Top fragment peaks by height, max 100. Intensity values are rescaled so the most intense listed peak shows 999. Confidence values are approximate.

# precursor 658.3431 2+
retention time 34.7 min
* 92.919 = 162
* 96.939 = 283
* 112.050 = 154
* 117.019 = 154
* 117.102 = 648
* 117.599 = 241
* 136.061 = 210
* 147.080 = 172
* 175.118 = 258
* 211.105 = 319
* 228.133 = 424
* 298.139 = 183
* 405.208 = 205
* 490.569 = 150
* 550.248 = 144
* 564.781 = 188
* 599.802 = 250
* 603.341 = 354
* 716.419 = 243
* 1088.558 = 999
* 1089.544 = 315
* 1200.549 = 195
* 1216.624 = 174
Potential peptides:
* VQGGEEIVVTER | 99%
Modifications: none | Molecular formula: C55H94N16O21 | Theoretical neutral mass: 1314.6779 Da | Backbone bonds with an ion: 6 of 11 | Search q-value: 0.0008 | Source protein: Antitoxin (NITMOv2_1541, A0A0K2GAH6) | Location: 20-31 | Order taken from the database: G3-E6, T10-E11
Peak labels:
y1: 175.118
b2-NH3: 211.105
b2: 228.133
y3: 405.208
y11-H2O^2: 599.802
y5: 603.341
y6: 716.419
y10: 1088.558
y11: 1216.624

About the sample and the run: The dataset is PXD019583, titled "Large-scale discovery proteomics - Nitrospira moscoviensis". The sample under study is from Nitrospira moscoviensis. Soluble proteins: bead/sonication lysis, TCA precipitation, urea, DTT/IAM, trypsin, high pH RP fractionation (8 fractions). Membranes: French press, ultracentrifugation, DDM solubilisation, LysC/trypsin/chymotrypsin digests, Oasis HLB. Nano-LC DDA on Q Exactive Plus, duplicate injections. Recorded for this sample: run type: fraction series; strain: M-1; genome: NZ_CP011801.1; material: cells; medium: NOB mineral salts medium with nitrite; setting: membrane bioreactor, steady state; extract: soluble protein fraction, high pH reversed-phase fractionated; fraction: high pH fraction 1. Proteolytic enzyme: trypsin.